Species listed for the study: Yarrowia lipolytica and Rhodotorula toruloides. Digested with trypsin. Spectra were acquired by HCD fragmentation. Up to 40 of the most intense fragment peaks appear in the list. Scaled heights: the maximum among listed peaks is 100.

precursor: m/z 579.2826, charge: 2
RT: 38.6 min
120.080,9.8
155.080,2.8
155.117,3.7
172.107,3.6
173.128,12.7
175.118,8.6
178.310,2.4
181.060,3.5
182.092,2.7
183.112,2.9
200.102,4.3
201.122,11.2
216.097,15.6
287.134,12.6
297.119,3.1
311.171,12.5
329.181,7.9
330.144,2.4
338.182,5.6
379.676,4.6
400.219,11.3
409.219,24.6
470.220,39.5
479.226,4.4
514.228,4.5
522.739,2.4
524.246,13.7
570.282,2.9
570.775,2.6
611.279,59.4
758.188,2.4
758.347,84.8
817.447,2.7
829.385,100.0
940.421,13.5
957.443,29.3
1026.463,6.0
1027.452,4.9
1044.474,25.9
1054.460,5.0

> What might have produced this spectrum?
LSQAFSDAYR (0.99)

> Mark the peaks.
120.080 Imm-F, 172.107 internal-QA-CO, 173.128 a2, 175.118 y1, 183.112 b2-H2O, 200.102 internal-QA, 201.122 b2, 216.097 internal-SQ, 287.134 internal-SQA, 311.171 b3-H2O, 329.181 b3, 338.182 y2, 379.676 y6²⁺, 400.219 b4, 409.219 y3, 470.220 y8-H2O²⁺, 479.226 y8²⁺, 514.228 y9-NH3²⁺, 522.739 y9²⁺, 524.246 y4, 570.282 p-H2O²⁺, 570.775 p-NH3²⁺, 611.279 y5, 758.347 y6, 829.385 y7, 940.421 y8-NH3, 957.443 y8, 1026.463 y9-H2O, 1027.452 y9-NH3, 1044.474 y9

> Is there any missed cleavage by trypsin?
No.

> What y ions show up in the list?
y1, y2, y3, y4, y5, y6, y7, y8 and y9.